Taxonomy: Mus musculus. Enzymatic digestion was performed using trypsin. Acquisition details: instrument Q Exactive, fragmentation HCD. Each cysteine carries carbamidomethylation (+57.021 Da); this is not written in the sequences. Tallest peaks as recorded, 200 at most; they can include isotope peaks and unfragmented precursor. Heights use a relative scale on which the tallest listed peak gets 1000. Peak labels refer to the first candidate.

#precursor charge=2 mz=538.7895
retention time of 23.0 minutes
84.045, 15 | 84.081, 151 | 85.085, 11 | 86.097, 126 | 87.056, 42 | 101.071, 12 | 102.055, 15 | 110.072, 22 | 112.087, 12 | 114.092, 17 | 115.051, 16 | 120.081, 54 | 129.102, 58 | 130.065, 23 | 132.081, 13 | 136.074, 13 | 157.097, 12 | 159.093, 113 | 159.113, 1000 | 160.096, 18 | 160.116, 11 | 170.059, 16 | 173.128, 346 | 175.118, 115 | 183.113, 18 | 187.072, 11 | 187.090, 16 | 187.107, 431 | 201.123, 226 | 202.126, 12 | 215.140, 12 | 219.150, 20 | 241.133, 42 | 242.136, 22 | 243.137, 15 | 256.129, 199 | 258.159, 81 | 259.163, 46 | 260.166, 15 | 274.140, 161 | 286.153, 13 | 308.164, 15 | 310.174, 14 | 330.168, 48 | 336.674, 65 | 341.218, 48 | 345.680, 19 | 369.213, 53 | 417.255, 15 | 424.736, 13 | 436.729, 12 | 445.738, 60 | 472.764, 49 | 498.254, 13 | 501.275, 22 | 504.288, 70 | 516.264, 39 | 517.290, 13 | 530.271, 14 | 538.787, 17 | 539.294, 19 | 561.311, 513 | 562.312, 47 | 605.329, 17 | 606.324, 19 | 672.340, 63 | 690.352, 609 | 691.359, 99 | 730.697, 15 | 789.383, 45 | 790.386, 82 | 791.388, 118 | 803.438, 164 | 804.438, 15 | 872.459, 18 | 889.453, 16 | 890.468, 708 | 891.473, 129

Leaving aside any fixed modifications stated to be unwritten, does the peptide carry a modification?
Yes. The peptide carries the following: a diglycine remnant of ubiquitin on K8.

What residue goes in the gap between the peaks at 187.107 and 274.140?
The separation is 87.033, consistent with serine (S) at residue mass 87.032.

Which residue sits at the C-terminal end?
R = arginine.

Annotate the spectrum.
175.12 is y1, 417.26 is y2, 504.29 is y3, 561.31 is y4, 690.35 is y5, 345.68 is y5++, 803.44 is y6, 890.47 is y7, 445.74 is y7++, 187.11 is b2, 274.14 is b3, 516.26 is b5, 672.34 is y5-H2O, 336.67 is y5-H2O++, 872.46 is y7-H2O, 436.73 is y7-H2O++, 256.13 is b3-H2O, 369.21 is b4-H2O, 498.25 is b5-H2O, 159.11 is a2, 530.27 is parent-NH3++, 538.79 is parent++, 173.13 is int. SL-CO, 183.11 is int. SL-H2O, 187.07 is int. EG, 201.12 is int. SL, 330.17 is int. SLE, 84.05 is imm E-H2O, 86.10 is imm L/I, 102.06 is imm E, 112.09 is imm R-NH3, 160.12 is a2 isotope, 202.13 is int. SL isotope, 539.29 is parent++ isotope, 562.31 is y4 isotope, 691.36 is y5 isotope, 804.44 is y6 isotope, 891.47 is y7 isotope

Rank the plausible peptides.
SVSLEGSK[GG]R (confidence 99%)

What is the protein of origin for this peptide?
Holliday junction recognition protein (Hjurp, Q6PG16), residues 342 to 350.

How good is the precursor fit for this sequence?
Theoretical m/z = 538.7884, thus error = +2.1 ppm.